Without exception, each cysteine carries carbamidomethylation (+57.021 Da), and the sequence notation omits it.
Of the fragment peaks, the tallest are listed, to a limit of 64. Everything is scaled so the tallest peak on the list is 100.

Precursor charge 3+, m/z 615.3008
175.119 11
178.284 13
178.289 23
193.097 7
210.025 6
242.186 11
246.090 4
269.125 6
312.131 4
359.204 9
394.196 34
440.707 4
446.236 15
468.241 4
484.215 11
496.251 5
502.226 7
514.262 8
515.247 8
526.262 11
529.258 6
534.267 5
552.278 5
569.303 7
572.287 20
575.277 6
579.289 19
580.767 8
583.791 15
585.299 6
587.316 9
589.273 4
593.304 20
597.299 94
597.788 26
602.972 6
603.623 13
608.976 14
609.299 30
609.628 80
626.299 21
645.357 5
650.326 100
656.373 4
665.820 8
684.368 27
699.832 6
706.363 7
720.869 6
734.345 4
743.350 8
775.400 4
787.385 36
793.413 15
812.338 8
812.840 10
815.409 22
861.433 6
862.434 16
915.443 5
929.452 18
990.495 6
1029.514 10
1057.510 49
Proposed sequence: ERVEAVMNQHGFSPSR (prob. 0.99)
Mods: none | Calculated monoisotopic mass: 1842.8795 Da | Intensity explained: 62% | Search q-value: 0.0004 | Protein match: HTH-type transcriptional regulator TreR (treR, P36673) | Precursor neutral mass: 1842.881 Da | Residues whose order the peaks leave open: R2-E4, P14-S15
Annotated peaks: 650.326 = y6; 609.628 = prec-NH3^3+; 1057.510 = b9; 787.385 = y7; 394.196 = y7^2+; 609.299 = prec-H2O^3+; 684.368 = b6; 597.788 = b10^2+; 815.409 = b7; 626.299 = b11^2+; 593.304 = y5; 572.287 = y15^3+; 929.452 = b8; 446.236 = y4; 175.119 = y1; 1029.514 = a9; 359.204 = y3; 743.350 = b13^2+; 514.262 = b4; 665.820 = y12^2+; 515.247 = y9^2+; 580.767 = y10^2+; 585.299 = b5; 529.258 = b9^2+; 269.125 = b2-NH3; 699.832 = b12^2+; 496.251 = b4-H2O; 915.443 = y8; 734.345 = b13-H2O^2+; 246.090 = internal-MN; 656.373 = a6; 589.273 = b10-NH3^2+

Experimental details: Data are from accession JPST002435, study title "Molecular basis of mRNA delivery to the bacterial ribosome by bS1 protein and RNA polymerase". Organism(s): Escherichia coli. Recorded for this sample: fraction: peptide SEC fraction 11. The peptides come from proteins digested with trypsin. For these measurements the instrument was Orbitrap Fusion Lumos.